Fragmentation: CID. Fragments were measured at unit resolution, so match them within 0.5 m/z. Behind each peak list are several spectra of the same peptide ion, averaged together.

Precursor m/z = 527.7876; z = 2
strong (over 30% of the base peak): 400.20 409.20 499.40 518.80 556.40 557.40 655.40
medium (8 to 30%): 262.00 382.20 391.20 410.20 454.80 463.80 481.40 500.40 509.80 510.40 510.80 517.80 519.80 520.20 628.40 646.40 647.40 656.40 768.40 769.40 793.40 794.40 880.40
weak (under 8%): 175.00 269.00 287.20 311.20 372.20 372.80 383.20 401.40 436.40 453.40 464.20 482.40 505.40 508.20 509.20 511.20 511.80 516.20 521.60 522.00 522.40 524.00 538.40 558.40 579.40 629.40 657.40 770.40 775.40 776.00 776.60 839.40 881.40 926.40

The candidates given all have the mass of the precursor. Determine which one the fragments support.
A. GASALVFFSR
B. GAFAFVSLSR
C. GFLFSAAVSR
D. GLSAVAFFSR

A, sequence GASALVFFSR. Matching the b and y ions to the spectrum gives 15 for A, 7 for B, 5 for C and 8 for D.

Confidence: high, 99%
Matched peaks: 175.00 is y1; 262.00 is y2; 269.00 is b4-18; 287.20 is b4; 372.20 is a5; 382.20 is b5-18; 383.20 is b5-18+i; 391.20 is y3-18; 400.20 is b5; 401.40 is b5+i; 409.20 is y3; 410.20 is y3+i; 463.80 is y8^2; 481.40 is b6-18; 482.40 is b6-18+i; 499.40 is b6 or y9^2; 518.80 is prec-18^2; 538.40 is y4-18; 556.40 is y4; 557.40 is y4+i; 628.40 is b7-18; 629.40 is b7-18+i; 646.40 is b7; 647.40 is b7+i; 655.40 is y5; 656.40 is y5+i; 768.40 is y6; 769.40 is y6+i; 775.40 is b8-18; 793.40 is b8; 794.40 is b8+i; 839.40 is y7; 880.40 is b9; 881.40 is b9+i; 926.40 is y8